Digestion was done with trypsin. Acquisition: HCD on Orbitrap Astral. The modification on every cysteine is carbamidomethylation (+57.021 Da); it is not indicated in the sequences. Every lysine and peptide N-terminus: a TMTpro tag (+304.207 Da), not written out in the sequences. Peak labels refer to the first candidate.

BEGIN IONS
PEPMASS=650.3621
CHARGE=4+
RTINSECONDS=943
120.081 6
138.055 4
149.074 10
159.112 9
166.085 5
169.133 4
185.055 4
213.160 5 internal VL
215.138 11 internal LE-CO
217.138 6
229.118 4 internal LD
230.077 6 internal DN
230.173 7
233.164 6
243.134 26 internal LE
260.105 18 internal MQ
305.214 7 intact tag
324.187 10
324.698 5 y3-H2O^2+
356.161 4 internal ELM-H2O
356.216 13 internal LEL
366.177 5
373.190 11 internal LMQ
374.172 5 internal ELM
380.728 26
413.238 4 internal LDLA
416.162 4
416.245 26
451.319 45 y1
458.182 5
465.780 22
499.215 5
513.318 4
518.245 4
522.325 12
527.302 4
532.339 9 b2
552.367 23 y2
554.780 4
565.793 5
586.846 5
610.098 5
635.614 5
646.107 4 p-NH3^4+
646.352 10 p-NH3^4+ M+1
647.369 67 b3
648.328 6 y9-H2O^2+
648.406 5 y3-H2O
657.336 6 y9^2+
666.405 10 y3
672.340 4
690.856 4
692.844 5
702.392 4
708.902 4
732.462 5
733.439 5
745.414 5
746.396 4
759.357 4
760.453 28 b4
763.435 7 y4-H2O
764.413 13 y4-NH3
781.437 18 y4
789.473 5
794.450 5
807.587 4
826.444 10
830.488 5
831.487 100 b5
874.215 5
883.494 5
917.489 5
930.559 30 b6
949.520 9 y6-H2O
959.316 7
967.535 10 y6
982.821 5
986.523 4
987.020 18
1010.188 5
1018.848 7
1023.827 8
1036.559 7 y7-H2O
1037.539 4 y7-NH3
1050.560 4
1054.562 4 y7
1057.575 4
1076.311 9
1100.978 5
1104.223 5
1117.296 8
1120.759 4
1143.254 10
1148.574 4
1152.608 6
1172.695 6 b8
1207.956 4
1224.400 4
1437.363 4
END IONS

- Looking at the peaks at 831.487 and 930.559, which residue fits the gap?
  The two peaks differ by 99.072; this matches valine (V), residue mass 99.068.

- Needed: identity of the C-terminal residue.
  Residue: lysine (K).

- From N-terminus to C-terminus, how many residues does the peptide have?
  Peptide length = 18 residues.

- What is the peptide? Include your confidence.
  NLDLAVLELMQSSVDNTK (99%)

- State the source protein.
  DNA-dependent protein kinase catalytic subunit (PRKDC, P78527), residues 1574 to 1591.